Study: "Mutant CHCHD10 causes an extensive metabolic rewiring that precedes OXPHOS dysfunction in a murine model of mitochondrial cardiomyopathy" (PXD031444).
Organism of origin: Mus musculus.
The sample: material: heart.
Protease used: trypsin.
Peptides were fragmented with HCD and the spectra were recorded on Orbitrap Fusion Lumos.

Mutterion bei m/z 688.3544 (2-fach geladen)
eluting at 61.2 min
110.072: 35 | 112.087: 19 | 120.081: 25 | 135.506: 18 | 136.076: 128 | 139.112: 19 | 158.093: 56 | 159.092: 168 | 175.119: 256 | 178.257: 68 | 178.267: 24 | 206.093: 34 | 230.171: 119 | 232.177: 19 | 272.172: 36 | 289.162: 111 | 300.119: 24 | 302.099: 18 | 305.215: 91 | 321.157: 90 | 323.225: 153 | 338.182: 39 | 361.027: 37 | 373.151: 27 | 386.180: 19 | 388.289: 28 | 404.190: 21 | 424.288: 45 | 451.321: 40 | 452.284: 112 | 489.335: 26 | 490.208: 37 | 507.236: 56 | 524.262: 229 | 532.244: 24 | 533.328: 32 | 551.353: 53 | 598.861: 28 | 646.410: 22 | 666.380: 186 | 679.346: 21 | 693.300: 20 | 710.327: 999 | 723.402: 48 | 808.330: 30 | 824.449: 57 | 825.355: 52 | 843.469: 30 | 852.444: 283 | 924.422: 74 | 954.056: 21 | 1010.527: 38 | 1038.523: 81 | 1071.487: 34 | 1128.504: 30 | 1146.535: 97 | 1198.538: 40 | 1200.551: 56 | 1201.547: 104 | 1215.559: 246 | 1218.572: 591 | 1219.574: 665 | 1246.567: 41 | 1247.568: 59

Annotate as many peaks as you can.
175.119 [y1 +R]; 338.182 [y2 +Y]; 524.262 [y3 +W]; 710.327 [y5 +GE]; 825.355 [y6 +D]; 924.422 [y7 +V]; 452.284 [b1 +[TMTpro]-F]; 551.353 [b2 +V]; 666.380 [b3 +D]; 723.402 [b4 +G]; 852.444 [b5 +E]; 1038.523 [b6 +W]; 158.093 [y1-NH3]; 321.157 [y2-NH3]; 507.236 [y3-NH3]; 693.300 [y5-NH3]; 808.330 [y6-NH3]; 424.288 [a1]; 824.449 [a5]; 1010.527 [a6]; 679.346 [parent-H2O²⁺]; 302.099 [internal DGE]; 373.151 [internal GEW]; 112.087 [R-NH3 immonium]; 120.081 [F immonium]; 136.076 [Y immonium]; 159.092 [W immonium]; 305.215 [tag ion]

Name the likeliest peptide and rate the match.
[TMTpro]-FVDGEWYR, 0.99

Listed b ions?
b1, b2, b3, b4, b5 and b6.

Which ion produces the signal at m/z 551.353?
That peak, m/z 551.353, is b2: the first 2 residues (FV), charge 1+.

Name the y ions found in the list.
y1, y2, y3, y5, y6 and y7.

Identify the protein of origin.
Staphylococcal nuclease domain-containing protein 1 (Snd1, Q78PY7), residues 740 to 747.